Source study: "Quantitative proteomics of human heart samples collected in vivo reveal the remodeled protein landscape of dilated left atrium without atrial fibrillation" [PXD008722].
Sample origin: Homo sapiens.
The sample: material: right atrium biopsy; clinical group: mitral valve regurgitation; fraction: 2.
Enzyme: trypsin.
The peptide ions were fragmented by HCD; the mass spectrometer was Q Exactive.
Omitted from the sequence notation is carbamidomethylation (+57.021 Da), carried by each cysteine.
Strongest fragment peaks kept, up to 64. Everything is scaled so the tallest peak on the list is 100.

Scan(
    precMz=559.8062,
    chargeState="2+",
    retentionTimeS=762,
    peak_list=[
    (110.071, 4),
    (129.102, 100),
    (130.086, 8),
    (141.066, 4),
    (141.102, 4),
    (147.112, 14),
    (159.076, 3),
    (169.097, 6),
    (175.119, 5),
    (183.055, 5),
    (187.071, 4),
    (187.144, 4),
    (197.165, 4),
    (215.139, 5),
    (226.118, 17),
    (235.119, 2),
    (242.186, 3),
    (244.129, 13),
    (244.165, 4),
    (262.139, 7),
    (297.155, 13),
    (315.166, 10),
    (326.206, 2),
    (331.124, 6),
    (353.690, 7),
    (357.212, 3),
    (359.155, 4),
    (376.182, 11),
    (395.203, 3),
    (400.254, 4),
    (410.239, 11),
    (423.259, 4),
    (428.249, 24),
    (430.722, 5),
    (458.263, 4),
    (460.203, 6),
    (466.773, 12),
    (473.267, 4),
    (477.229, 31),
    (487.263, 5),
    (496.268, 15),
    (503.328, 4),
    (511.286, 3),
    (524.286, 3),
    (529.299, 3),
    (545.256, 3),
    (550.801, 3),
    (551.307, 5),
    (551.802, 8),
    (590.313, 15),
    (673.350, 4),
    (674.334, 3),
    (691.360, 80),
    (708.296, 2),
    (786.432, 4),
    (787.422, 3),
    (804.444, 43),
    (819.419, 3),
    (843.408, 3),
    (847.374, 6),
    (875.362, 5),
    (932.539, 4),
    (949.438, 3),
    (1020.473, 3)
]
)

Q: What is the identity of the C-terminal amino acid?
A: Lysine, written K.

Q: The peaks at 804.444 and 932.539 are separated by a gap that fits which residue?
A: The separation is 128.095, consistent with lysine (K) at residue mass 128.095.

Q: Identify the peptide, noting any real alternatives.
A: AN[Deamidated]KITITNDK
Match probability: 0.99

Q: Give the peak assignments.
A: 129.10 (y1-H2O), 691.36 (y6), 804.44 (y7), 477.23 (y4), 428.25 (b4), 590.31 (y5), 147.11 (y1), 244.13 (y2-H2O), 297.16 (b3-H2O), 466.77 (y8^2), 376.18 (y3), 410.24 (b4-H2O), 315.17 (b3), 130.09 (y1-NH3), 262.14 (y2), 331.12 (int(TND)), 460.20 (y4-NH3), 215.14 (int(IT)), 932.54 (y8), 400.25 (a4), 786.43 (y7-H2O), 187.14 (int(IT-CO)), 359.16 (y3-NH3), 458.26 (y8-NH3^2), 187.07 (b2), 673.35 (y6-H2O), 529.30 (b5), 524.29 (y9^2), 787.42 (y7-NH3), 550.80 (parent-H2O^2), 674.33 (y6-NH3), 511.29 (b5-H2O), 159.08 (a2), 242.19 (int(KI)), 357.21 (int(N[Deamidated]KI))

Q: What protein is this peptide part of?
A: Heat shock 70 kDa protein 1A (HSPA1A, P0DMV8), residues 498 to 507; the same sequence is also encoded elsewhere (other genes: 1).